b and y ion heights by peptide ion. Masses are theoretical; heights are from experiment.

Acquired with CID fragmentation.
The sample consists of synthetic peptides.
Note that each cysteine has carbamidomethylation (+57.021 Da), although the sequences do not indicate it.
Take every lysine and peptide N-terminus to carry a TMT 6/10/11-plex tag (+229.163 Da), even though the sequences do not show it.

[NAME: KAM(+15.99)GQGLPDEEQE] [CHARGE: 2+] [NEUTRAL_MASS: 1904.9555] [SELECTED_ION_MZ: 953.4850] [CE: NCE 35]
"Product m/z","Relative intensity","Ion"
"524.305","0.07","b6^2+"
"534.204","0.02","y4"
"580.847","0.29","b7^2+"
"587.428","0.18","b1"
"658.465","0.12","b2"
"686.887","0.54","b9^2+"
"746.284","1.00","y6"
"751.408","0.28","b10^2+"
"805.501","0.09","b3"
"815.929","0.35","b11^2+"
"859.368","0.06","y7"
"862.522","0.03","b4"
"879.958","0.41","b12^2+"
"916.389","0.06","y8"
"990.581","0.15","b5"
"1044.448","0.02","y9"
"1047.602","0.11","b6"
"1101.469","0.07","y10"
"1160.686","1.00","b7"
"1248.505","0.02","y11"
"1319.542","0.03","y12"
"1372.766","0.05","b9"
"1501.808","0.03","b10"
"1630.851","0.04","b11"

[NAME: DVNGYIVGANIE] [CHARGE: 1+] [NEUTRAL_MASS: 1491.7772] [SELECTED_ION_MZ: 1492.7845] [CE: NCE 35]
"Product m/z","Relative intensity","Ion"
"444.266","0.03","b2"
"558.308","0.12","b3"
"615.330","0.21","b4"
"715.398","0.01","y7"
"778.393","0.89","b5"
"891.477","1.00","b6"
"990.546","0.96","b7"
"1047.567","0.41","b8"
"1049.526","0.01","y10"
"1118.604","0.47","b9"
"1232.647","0.75","b10"
"1345.731","0.74","b11"

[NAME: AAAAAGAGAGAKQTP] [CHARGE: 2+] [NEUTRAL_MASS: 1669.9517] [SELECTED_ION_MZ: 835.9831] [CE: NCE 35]
"Product m/z","Relative intensity","Ion"
"301.207","0.23","b1"
"372.244","0.36","b2"
"443.282","0.64","b3"
"514.319","0.82","b4"
"543.809","0.05","y10^2+"
"585.356","0.73","b5"
"614.846","0.09","y12^2+"
"642.377","0.55","b6"
"685.883","0.14","y14^2+"
"713.414","0.77","b7"
"770.436","0.50","b8"
"773.472","0.14","y5"
"841.473","0.09","b9"
"898.494","0.09","b10"
"901.530","0.27","y7"
"958.552","0.91","y8"
"1029.589","0.27","y9"
"1086.610","1.00","y10"
"1157.648","0.64","y11"
"1228.685","0.45","y12"
"1299.722","0.32","y13"
"1370.759","0.27","y14"